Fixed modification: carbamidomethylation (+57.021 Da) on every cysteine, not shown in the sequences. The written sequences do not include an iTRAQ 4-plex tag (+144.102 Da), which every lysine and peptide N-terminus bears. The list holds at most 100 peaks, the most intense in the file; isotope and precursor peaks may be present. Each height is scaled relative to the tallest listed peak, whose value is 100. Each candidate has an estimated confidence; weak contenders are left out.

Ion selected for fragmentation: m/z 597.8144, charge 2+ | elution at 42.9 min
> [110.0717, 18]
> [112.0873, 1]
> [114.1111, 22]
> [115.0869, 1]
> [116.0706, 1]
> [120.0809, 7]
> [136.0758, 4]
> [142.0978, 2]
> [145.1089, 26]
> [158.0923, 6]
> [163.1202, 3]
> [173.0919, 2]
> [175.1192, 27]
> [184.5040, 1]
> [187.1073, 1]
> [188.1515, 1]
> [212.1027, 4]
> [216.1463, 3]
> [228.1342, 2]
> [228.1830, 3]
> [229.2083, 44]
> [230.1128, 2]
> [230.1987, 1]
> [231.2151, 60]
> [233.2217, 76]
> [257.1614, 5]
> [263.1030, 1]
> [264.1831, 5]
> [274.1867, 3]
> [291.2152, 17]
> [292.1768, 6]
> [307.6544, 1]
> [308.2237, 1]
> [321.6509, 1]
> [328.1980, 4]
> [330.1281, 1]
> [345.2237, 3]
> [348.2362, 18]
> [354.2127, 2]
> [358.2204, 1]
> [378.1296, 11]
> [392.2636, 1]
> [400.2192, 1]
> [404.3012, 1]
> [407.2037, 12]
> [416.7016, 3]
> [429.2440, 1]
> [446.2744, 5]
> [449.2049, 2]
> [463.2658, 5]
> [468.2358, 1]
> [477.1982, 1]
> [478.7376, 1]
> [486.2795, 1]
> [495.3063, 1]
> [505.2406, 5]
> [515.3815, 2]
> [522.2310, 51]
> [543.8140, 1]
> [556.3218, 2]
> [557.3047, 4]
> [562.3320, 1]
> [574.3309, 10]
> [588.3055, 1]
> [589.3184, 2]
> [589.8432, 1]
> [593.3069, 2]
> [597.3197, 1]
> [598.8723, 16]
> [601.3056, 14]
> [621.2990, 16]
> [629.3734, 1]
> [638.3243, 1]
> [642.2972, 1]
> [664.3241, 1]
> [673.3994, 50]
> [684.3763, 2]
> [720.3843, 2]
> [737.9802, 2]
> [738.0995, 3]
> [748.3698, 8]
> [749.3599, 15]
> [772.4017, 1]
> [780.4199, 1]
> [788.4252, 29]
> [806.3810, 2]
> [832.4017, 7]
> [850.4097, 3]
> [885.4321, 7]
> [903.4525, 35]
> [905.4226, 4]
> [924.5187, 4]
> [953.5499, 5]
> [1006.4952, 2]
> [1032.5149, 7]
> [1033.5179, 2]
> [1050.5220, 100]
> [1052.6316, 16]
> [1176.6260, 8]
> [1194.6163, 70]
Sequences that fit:
1. FDDVQTAVR [99%]
Modifications: only the fixed ones | Elemental formula: C49[13C]3H83N14[15N]O17 | Theoretical neutral mass: 1193.6162 Da | Backbone bonds with an ion: 8 of 8 | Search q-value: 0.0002 | From protein: KfrC (ESCNG_190003, D5K9J2) | Protein positions: 139-147 | Order not shown by the fragments: none
Peak labels:
112.0873: imm. R-NH3
114.1111: reporter
120.0809: imm. F
145.1089: whole tag
158.0923: y1-NH3+
175.1192: y1+
257.1614: y2-NH3+
264.1831: a1+
274.1867: y2+
292.1768: b1+
328.1980: y3-NH3+
330.1281: internal DDV
345.2237: y3+
400.2192: internal VQTA
407.2037: b2+
429.2440: y4-NH3+
446.2744: y4+
522.2310: b3+
556.3218: y5-H2O+
557.3047: y5-NH3+
574.3309: y5+
593.3069: a4+
621.2990: b4+
673.3994: y6+
749.3599: b5+
788.4252: y7+
832.4017: b6-H2O+
850.4097: b6+
903.4525: y8+
1194.6163: prec+

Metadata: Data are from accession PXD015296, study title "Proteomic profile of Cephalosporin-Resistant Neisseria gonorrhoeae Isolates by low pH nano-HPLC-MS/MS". Species: Neisseria gonorrhoeae. The protein sample was treated with trypsin for digestion. Mass spectrometer used: Q Exactive.